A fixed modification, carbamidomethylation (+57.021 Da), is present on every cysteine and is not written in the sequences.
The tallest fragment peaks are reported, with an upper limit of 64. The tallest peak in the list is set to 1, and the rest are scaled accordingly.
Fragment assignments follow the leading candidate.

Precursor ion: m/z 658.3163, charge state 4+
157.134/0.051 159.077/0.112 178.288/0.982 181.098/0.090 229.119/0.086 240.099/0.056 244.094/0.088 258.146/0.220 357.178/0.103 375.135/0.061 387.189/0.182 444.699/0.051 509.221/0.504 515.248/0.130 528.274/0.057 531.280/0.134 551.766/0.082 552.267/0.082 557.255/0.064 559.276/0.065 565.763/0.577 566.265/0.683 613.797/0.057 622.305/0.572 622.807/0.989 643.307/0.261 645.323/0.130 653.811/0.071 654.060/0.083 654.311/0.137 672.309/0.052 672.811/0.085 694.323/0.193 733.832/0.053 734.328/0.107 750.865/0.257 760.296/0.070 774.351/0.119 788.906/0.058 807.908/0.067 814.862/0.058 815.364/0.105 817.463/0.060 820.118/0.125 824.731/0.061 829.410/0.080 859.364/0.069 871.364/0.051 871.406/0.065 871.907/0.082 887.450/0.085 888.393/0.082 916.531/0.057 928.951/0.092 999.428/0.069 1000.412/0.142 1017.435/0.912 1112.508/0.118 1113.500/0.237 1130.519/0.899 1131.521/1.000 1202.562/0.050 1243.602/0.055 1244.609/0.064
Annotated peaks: 531.280 (y5); 645.323 (y6); 887.450 (y8); 694.323 (y12^2+); 750.865 (y13^2+); 928.951 (y16^2+); 159.077 (b2); 258.146 (b3); 387.189 (b4); 515.248 (b5); 643.307 (b6); 774.351 (b7); 888.393 (b8); 1017.435 (b9); 1130.519 (b10); 1243.602 (b11); 871.364 (b8-NH3); 999.428 (b9-H2O); 1000.412 (b9-NH3); 1112.508 (b10-H2O); 1113.500 (b10-NH3); 653.811 (parent-H2O^4+); 654.060 (parent-NH3^4+); 357.178 (int VEQ); 375.135 (int MNE); 654.311 (parent-NH3^4+ isotope); 1131.521 (b10 isotope); 1244.609 (b11 isotope)
Match: SAVEQQMNELLAEYLLENPTDAK with an aluminium ion in place of three protons (+23.958 Da); the site is not settled (0.90)
Protein match: DNA gyrase subunit B (gyrB, P0AES7)
Taxon: Escherichia coli
Neutral mass: 2629.236 Da

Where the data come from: Sample: Escherichia coli. Sample conditions: fraction: peptide SEC fraction 7. The digesting enzyme was trypsin. The instrument in this experiment was Orbitrap Fusion Lumos; ions were fragmented by HCD.